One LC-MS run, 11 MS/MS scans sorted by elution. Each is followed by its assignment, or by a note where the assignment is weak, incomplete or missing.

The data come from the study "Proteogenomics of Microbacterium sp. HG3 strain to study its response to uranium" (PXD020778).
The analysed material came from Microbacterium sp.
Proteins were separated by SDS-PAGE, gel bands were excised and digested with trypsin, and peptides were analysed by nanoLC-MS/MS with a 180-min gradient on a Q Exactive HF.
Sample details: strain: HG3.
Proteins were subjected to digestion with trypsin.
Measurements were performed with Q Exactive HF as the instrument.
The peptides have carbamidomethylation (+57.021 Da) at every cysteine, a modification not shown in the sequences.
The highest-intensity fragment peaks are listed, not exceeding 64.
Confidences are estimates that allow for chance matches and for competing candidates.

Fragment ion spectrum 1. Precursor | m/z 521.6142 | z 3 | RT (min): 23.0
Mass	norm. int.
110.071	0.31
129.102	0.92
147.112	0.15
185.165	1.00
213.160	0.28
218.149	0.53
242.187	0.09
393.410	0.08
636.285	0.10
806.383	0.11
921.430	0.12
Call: IVSTLKDGISSEN[Deamidated]AK - low; or IVSTIKDGISSEN[Deamidated]AK - low
Leucine and isoleucine cannot be told apart here.
Explained peaks (top candidate): 147.112 (y1) | 218.149 (y2) | 636.285 (y6) | 806.383 (y8) | 921.430 (y9) | 213.160 (b2) | 129.102 (y1-H2O) | 185.165 (a2) | 242.187 (int LK)

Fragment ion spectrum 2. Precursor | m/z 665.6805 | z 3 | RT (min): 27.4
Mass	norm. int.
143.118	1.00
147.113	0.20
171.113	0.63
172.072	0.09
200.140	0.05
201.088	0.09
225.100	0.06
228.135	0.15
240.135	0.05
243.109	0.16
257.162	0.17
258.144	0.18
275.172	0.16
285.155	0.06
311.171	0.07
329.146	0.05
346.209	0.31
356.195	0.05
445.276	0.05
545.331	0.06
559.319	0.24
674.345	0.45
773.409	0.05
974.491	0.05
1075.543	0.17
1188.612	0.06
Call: VAGNLQSHLTSNVN[Deamidated]NVAQK - high; or VAGNLQSHLTSNVNN[Deamidated]VAQK - very low
Localization is not certain.
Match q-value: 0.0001
Explained peaks (top candidate): 147.113 (y1) | 275.172 (y2) | 346.209 (y3) | 445.276 (y4) | 559.319 (y5) | 674.345 (y6) | 773.409 (y7) | 974.491 (y9) | 1075.543 (y10) | 1188.612 (y11) | 171.113 (b2) | 228.135 (b3) | 257.162 (y2-H2O) | 258.144 (y2-NH3) | 143.118 (a2) | 200.140 (a3) | 172.072 (int GN) | 225.100 (int SH) | 243.109 (int AGN) | 285.155 (int GNL) | 329.146 (int NVN[Deamidated]) | 356.195 (int NLQ)

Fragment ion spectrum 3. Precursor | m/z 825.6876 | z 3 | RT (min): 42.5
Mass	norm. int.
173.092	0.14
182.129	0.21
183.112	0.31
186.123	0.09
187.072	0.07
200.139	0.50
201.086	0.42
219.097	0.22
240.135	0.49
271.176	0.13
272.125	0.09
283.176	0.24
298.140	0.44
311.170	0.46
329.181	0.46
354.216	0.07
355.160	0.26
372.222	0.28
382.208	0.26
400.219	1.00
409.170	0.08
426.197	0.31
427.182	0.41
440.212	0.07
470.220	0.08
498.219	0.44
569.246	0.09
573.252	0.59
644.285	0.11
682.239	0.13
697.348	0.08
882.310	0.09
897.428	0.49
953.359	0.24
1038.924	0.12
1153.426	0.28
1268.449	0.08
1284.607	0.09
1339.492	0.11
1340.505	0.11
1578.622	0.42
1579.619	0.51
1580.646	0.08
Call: KAEAPAEEAPAAADAEAAEAPAADAE and a calcium ion in place of two protons (+37.947 Da), position not fixed by the fragments - high
Explained peaks: 219.097 (y2) | 573.252 (y6) | 644.285 (y7) | 882.310 (y9) | 953.359 (y10) | 1153.426 (y12) | 1268.449 (y13) | 1339.492 (y14) | 1578.622 (y17) | 200.139 (b2) | 329.181 (b3) | 400.219 (b4) | 697.348 (b7) | 897.428 (b9) | 201.086 (y2-H2O) | 182.129 (b2-H2O) | 183.112 (b2-NH3) | 311.170 (b3-H2O) | 382.208 (b4-H2O) | 240.135 (b5-H2O++) | 440.212 (b9-H2O++) | 372.222 (a4) | 187.072 (int AD) | 272.125 (int AEA) | 298.140 (int EAP) | 355.160 (int PAAD) | 426.197 (int PAAAD) | 427.182 (int PAEE) | 498.219 (int PAEEA) | 1340.505 (y14 13C) | 1579.619 (y17 13C)

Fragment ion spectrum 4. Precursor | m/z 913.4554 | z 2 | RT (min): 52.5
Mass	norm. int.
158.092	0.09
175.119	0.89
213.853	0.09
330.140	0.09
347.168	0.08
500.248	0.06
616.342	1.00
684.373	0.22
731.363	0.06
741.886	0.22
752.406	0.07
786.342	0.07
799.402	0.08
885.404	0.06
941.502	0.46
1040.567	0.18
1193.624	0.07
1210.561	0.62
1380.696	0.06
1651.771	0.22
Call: IDDN[Deamidated]GNRVPLDVAVGDR - moderate; or IDDN[Deamidated]GNRVPIDVAVGDR - very low
Leucine and isoleucine cannot be told apart here.
Explained peaks (top candidate): 175.119 (y1) | 347.168 (y3) | 616.342 (y6) | 731.363 (y7) | 941.502 (y9) | 1040.567 (y10) | 684.373 (y13++) | 741.886 (y14++) | 799.402 (y15++) | 786.342 (b7) | 885.404 (b8) | 1210.561 (b11) | 1380.696 (b13) | 1651.771 (b16) | 158.092 (y1-NH3) | 330.140 (y3-NH3) | 500.248 (y5-NH3)

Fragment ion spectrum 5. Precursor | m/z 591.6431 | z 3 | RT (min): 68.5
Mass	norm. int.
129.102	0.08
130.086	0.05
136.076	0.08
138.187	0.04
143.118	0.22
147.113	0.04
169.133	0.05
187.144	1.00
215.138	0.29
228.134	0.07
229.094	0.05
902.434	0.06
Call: TLCGTGDAYTSGSKLLK picked at isotope +1 - very low
Explained peaks: 147.113 (y1) | 187.144 (y3++) | 215.138 (b2) | 129.102 (y1-H2O) | 130.086 (y1-NH3) | 136.076 (immonium Y)

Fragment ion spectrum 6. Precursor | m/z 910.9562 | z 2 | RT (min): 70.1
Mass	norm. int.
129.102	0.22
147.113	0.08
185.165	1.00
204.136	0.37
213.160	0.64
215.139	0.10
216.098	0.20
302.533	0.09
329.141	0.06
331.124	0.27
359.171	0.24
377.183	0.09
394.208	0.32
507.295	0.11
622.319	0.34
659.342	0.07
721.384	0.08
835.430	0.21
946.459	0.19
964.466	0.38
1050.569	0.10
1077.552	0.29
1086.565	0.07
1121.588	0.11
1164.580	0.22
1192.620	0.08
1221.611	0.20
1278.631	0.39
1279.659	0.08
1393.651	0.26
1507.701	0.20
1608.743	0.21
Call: VITNDGGSIENVDIW[Trp->Kynurenin]GK - high
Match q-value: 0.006
Explained peaks: 147.113 (y1) | 204.136 (y2) | 394.208 (y3) | 507.295 (y4) | 622.319 (y5) | 721.384 (y6) | 835.430 (y7) | 964.466 (y8) | 1077.552 (y9) | 1164.580 (y10) | 1221.611 (y11) | 1278.631 (y12) | 1393.651 (y13) | 1507.701 (y14) | 1608.743 (y15) | 213.160 (b2) | 129.102 (y1-H2O) | 377.183 (y3-NH3) | 946.459 (y8-H2O) | 185.165 (a2) | 215.139 (int IT) | 216.098 (int TN) | 331.124 (int TND)

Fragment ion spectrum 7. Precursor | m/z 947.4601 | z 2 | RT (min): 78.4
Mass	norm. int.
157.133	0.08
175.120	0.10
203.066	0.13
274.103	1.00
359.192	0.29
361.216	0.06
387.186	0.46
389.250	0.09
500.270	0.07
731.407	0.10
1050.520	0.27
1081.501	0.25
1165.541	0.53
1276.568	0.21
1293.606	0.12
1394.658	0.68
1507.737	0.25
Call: SDAIITQN[Deamidated]GFDVQDTLR - very high
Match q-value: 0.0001
Explained peaks: 175.120 (y1) | 389.250 (y3) | 731.407 (y6) | 1050.520 (y9) | 1165.541 (y10) | 1293.606 (y11) | 1394.658 (y12) | 1507.737 (y13) | 203.066 (b2) | 274.103 (b3) | 387.186 (b4) | 500.270 (b5) | 1276.568 (y11-NH3) | 359.192 (a4)

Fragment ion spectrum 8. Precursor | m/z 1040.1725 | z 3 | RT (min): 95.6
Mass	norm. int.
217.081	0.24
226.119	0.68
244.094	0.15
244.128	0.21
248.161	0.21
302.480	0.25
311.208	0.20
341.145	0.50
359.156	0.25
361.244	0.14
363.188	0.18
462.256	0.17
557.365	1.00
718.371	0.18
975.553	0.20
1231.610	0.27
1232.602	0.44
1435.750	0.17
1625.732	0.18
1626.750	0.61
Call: AATDPAGIELLSAGSHPFAQWYDQQVTDK picked at isotope +2 - low; or AATDPAGIELLSAGSHPFAQ[Deamidated]WYDQQVTDK picked at isotope +1 - very low
The extra dalton could be deamidation or an isotope peak.
Explained peaks (top candidate): 363.188 (y3) | 462.256 (y4) | 718.371 (y6) | 244.128 (b3) | 359.156 (b4) | 226.119 (b3-H2O) | 341.145 (b4-H2O)

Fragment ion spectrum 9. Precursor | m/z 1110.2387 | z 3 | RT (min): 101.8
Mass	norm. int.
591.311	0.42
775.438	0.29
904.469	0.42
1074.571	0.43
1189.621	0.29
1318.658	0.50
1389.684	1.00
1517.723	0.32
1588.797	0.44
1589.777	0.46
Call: SALSHFVSRDPEISVIAQAEDGLEAISTVER picked at isotope +2 - high
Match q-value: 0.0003
Explained peaks: 591.311 (y5) | 775.438 (y7) | 904.469 (y8) | 1074.571 (y10) | 1189.621 (y11) | 1318.658 (y12) | 1389.684 (y13) | 1517.723 (y14) | 1588.797 (y15)

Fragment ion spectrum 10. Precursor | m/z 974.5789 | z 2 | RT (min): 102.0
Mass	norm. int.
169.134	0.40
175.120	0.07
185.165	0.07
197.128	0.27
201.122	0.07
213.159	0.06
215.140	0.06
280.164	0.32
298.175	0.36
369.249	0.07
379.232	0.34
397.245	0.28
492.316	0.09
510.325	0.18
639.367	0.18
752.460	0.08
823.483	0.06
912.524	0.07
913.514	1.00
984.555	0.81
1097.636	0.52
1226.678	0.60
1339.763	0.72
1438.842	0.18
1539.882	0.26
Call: LVPVTVIELAPN[Deamidated]VVTQVR - low; or LVPVTVIELAPNVVTQ[Deamidated]VR - low
Localization is not certain.
From protein: Large ribosomal subunit protein uL3 (rplC, A0AAJ5V914)
Explained peaks (top candidate): 175.120 (y1) | 913.514 (y8) | 984.555 (y9) | 1097.636 (y10) | 1226.678 (y11) | 1339.763 (y12) | 1438.842 (y13) | 1539.882 (y14) | 213.159 (b2) | 510.325 (b5) | 492.316 (b5-H2O) | 185.165 (a2) | 169.134 (int VP-CO) | 197.128 (int VP) | 201.122 (int VT) | 280.164 (int PVT-H2O) | 298.175 (int PVT) | 397.245 (int VPVT)

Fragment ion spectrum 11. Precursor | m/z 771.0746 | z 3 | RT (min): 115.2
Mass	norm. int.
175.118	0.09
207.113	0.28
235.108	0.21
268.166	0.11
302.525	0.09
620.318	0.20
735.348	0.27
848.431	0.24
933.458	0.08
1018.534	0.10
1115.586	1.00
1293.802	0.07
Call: AYLDAGATAVFIPGILDMNVTR picked at isotope +3 - high
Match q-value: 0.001
Explained peaks: 175.118 (y1) | 620.318 (y5) | 735.348 (y6) | 848.431 (y7) | 1018.534 (y9) | 1115.586 (y10) | 235.108 (b2) | 933.458 (b10) | 207.113 (a2) | 268.166 (int IPG)